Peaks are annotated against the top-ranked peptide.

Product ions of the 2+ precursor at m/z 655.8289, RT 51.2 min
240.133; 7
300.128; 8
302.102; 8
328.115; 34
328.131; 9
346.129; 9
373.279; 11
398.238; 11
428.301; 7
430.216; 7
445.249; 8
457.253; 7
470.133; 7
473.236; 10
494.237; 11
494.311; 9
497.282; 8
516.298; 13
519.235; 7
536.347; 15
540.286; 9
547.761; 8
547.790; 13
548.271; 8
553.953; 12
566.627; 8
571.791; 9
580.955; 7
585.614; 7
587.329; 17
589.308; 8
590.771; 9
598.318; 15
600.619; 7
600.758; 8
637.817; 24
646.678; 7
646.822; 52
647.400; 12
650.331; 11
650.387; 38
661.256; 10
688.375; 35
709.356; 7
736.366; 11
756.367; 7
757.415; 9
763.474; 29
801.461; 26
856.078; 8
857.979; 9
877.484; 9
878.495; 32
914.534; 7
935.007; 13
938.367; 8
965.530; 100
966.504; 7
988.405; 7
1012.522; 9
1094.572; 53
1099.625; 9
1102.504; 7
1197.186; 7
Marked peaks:
373.279  y3 +LLK
536.347  y4 +Y
650.387  y5 +N
763.474  y6 +I
878.495  y7 +D
965.530  y8 +S
1094.572  y9 +E
547.790  y9++
598.318  y10++ +T
346.129  b3 +DTE
661.256  b6 +SDI
938.367  b8 +NY
589.308  y10-H2O++
328.115  b3-H2O
646.822  prec-H2O++
First choice: DTESDINYLLK 0.99
Mods: none; Chemical formula: C57H91N13O22; Theoretical neutral mass: 1309.6402 Da; Matched intensity: 47%; Cleavages seen: 8 of 10; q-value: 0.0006; Protein: Angiotensin-converting enzyme (ACE, P12820); Organism: Bos taurus; Precursor neutral mass: 1309.643 Da; Stretches of unproven order: L9-K11

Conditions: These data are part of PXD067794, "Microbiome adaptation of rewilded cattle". The sample was prepared from Bos taurus. The sample: material: feces; setting: rewilded free-ranging herd, forest and coastal foraging; extract: microbial cell protein, in-gel tryptic digest. Protein cleavage by trypsin. The instrument in this experiment was timsTOF Pro.